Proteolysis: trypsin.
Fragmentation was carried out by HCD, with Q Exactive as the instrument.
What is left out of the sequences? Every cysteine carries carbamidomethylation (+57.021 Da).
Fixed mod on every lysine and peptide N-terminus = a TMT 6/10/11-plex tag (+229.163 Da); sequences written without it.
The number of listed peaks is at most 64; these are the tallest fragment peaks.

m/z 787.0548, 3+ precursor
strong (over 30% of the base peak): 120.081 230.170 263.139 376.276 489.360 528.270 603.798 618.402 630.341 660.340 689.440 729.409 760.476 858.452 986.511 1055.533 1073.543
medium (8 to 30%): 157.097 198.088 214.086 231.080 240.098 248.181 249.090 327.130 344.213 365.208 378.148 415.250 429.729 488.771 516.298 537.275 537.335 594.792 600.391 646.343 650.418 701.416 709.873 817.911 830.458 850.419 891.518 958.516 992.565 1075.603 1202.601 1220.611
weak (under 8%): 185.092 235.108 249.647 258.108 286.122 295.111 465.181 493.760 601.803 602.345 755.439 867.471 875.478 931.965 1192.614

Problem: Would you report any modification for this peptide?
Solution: Negative.

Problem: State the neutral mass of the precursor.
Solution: 2358.143 Da, calculated as (m/z − 1.00728) × 3.

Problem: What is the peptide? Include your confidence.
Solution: VAHLGCHSDLVTDLDFSPF 0.99

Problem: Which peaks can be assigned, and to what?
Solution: immonium F at 120.081 | whole tag at 230.170 | y2 at 263.139 | b7-H2O^2+ at 493.760 | b8-H2O^2+ at 537.275 | b3 at 537.335 | b9-H2O^2+ at 594.792 | b9^2+ at 603.798 | b4 at 650.418 | b10^2+ at 660.340 | b11^2+ at 709.873 | b13^2+ at 817.911 | b6 at 867.471 | b15^2+ at 931.965 | b7-H2O at 986.511 | b8-H2O at 1073.543

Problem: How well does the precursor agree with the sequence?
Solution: Using the theoretical m/z of 787.0579, one obtains an error of -3.9 ppm.

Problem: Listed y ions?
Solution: y2.